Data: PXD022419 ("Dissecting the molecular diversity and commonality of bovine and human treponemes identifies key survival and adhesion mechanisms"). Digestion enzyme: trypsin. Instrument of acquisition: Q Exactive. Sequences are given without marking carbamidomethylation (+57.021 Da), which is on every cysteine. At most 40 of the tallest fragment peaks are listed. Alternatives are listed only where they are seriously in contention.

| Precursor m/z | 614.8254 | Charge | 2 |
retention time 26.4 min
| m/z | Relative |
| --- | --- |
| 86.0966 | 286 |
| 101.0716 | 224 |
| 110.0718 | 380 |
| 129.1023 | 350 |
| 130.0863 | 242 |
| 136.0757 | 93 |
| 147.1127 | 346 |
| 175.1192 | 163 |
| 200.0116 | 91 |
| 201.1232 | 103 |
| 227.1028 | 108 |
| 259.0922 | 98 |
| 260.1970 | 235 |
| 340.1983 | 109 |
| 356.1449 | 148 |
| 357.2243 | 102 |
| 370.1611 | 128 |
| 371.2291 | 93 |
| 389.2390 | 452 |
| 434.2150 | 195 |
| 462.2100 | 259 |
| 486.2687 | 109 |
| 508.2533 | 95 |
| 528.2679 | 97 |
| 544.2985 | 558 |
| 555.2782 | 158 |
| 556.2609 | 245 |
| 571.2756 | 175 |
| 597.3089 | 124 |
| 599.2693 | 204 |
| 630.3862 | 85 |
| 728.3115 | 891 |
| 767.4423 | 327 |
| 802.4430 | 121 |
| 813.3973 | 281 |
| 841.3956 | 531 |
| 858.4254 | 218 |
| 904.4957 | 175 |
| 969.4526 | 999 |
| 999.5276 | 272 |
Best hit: (pyro)-QNVHHEIQLK - 99%
Theoretical neutral mass: 1227.6360 Da
Precursor mass error: +0.2 ppm
Backbone bonds with an ion: 7 of 9
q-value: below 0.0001
Observed mass: 1227.636 Da
Explained peaks: b8 at 969.45, b6 at 728.31, b7 at 841.40, Imm-H at 110.07, y1-H2O at 129.10, y1 at 147.11, y6 at 767.44, Imm-L/I at 86.10, a7 at 813.40, b4 at 462.21, y1-NH3 at 130.09, y2 at 260.20, Imm-Q at 101.07, b5 at 599.27, a4 at 434.22, y7 at 904.50, a5 at 571.28, b6-NH3^2 at 356.14, internal-HEIQ at 508.25, y3-NH3 at 371.23, y5 at 630.39